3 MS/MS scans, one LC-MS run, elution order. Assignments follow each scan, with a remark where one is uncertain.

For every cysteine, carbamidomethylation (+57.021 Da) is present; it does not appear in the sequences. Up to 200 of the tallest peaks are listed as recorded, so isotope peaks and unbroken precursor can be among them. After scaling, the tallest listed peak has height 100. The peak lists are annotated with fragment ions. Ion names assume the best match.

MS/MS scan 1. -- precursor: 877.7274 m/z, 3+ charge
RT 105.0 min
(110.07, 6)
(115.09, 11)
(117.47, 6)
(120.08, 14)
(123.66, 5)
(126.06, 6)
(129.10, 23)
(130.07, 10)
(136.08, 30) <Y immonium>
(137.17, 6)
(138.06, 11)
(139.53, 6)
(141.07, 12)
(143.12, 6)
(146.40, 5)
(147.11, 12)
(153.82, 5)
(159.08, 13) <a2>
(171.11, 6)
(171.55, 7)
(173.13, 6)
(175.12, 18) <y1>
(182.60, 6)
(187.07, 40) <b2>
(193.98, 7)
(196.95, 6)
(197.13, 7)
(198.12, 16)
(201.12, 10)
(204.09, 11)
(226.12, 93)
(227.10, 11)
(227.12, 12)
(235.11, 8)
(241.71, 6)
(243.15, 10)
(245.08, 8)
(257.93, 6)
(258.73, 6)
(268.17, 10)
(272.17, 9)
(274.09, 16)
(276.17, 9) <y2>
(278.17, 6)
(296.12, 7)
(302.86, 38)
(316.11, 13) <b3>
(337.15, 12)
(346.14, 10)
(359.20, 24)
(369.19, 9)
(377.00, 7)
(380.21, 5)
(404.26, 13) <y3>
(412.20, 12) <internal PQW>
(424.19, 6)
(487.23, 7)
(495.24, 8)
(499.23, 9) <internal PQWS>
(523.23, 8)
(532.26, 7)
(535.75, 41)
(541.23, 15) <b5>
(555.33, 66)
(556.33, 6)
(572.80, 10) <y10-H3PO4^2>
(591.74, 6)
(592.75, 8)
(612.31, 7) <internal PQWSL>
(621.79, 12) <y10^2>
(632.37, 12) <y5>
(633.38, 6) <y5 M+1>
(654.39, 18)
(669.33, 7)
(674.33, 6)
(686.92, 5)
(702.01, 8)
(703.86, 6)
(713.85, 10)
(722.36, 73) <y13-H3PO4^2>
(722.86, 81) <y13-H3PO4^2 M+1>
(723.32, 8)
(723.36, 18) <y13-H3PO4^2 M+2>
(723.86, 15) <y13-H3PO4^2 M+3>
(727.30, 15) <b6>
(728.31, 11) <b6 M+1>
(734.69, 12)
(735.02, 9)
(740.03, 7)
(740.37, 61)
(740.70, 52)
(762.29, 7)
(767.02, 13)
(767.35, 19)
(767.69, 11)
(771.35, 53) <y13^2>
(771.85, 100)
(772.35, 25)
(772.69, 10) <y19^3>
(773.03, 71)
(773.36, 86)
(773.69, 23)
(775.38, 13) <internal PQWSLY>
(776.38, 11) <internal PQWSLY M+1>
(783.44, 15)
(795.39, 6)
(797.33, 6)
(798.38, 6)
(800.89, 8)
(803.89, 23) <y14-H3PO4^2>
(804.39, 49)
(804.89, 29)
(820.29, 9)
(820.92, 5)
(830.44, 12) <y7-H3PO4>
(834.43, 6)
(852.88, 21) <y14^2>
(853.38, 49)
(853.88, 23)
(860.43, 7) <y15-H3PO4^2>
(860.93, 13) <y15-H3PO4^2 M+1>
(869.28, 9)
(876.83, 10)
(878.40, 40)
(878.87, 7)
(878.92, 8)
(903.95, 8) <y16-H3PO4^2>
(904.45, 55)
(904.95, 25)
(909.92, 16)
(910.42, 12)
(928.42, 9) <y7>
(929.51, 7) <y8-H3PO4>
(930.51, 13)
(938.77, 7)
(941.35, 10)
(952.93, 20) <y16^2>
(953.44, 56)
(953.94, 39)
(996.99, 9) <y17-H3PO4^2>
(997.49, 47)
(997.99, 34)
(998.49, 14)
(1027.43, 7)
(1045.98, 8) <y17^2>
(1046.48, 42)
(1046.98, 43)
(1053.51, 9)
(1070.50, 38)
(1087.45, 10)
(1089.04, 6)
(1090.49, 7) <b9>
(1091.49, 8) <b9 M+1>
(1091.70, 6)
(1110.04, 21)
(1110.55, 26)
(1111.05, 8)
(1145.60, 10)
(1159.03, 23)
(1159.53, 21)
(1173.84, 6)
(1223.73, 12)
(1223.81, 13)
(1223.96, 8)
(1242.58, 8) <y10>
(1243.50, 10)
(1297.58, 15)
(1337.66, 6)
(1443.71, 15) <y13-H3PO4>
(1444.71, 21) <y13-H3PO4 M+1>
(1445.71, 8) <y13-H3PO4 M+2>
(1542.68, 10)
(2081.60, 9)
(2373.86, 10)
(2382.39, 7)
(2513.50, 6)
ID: ADEPQWSLYPSDSQVS(ph)EEVKTR - 95%
Calculated monoisotopic mass: 2630.1538 Da
Explained intensity: 24%
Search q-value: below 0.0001
Organism: Homo sapiens

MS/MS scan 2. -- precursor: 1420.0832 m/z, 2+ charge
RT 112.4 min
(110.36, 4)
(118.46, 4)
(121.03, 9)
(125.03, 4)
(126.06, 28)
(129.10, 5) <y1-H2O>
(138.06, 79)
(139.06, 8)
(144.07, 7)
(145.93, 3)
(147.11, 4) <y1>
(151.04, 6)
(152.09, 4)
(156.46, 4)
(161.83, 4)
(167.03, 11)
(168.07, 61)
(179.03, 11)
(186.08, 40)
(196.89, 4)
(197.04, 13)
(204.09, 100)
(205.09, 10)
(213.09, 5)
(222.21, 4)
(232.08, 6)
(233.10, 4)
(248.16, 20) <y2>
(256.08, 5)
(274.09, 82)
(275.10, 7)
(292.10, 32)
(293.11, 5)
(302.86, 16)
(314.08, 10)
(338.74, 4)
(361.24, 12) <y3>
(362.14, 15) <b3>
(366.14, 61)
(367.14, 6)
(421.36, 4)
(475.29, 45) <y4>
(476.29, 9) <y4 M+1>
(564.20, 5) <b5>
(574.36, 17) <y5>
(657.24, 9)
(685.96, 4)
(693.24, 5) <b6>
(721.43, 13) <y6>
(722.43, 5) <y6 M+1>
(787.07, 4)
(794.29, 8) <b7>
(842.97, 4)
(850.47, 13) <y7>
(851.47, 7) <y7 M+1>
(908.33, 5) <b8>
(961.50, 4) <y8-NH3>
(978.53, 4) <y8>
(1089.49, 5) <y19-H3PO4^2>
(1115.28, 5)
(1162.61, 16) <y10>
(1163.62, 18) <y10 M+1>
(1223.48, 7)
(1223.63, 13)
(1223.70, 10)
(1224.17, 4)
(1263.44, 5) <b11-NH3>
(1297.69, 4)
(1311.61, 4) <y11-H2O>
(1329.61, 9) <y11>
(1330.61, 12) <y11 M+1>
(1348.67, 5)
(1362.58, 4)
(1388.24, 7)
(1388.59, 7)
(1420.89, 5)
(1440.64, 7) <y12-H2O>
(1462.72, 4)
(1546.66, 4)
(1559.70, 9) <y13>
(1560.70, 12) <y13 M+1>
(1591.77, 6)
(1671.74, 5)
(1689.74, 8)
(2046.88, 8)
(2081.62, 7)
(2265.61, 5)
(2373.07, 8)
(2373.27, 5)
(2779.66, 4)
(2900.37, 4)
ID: DVM(ox)SDETNNEETES(ph)PSQEFVNITK - 99%
Calculated monoisotopic mass: 2838.1427 Da
Explained intensity: 26%
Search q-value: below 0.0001
Organism: Homo sapiens

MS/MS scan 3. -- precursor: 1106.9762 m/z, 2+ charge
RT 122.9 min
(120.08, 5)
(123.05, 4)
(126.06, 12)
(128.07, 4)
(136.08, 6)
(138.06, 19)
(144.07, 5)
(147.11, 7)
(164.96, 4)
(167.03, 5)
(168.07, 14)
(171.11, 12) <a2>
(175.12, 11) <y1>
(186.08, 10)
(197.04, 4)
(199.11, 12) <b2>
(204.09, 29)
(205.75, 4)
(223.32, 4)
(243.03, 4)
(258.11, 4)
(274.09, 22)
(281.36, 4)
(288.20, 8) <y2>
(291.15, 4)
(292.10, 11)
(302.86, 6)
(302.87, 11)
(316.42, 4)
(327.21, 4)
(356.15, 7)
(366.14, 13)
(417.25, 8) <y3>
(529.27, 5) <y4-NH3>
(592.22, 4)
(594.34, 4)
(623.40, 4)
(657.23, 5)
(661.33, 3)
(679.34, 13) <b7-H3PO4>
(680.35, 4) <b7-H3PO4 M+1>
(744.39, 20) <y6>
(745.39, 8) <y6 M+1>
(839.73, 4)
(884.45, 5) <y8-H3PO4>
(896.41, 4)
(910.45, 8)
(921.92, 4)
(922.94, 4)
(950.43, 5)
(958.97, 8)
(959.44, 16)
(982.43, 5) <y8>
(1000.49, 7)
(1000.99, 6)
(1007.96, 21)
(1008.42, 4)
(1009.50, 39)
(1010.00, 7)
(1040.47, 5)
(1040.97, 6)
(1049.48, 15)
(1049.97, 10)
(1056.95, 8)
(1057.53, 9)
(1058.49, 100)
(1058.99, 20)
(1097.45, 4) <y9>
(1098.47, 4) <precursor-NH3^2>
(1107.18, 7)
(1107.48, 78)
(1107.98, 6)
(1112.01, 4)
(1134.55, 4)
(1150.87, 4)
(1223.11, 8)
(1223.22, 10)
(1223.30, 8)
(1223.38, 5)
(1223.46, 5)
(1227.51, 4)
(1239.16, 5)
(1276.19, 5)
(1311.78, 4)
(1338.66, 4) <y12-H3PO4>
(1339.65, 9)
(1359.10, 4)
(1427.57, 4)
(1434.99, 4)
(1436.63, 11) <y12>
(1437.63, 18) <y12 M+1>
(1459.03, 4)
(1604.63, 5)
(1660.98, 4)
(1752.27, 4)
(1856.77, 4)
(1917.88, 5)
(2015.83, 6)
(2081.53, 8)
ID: TPPSNLS(ph)PIEDAS(ph)PTEELR - 70%; else TPPS(ph)NLSPIEDAS(ph)PTEELR - 10%; else T(ph)PPSNLSPIEDAS(ph)PTEELR - 5%
Localization is not certain.

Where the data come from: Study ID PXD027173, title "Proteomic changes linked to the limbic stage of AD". The biological source of the sample is Homo sapiens. Cryostat sections lysed in SDS/DTT, alkylated, ethanol precipitated; lysines chemically acetylated with NAS-d3 for global/acetylome, or Fe(III)-IMAC phosphopeptide enrichment; tryptic digestion; nanoLC C18 on Q Exactive HF-X, top20 or top15 DDA. Sample conditions: material: brain tissue, entorhinal cortex; clinical group: Alzheimer's disease (Braak stage III-IV); extract: Fe(III)-IMAC phosphopeptide enrichment. Cleaved with trypsin. Peptide fragmentation: HCD.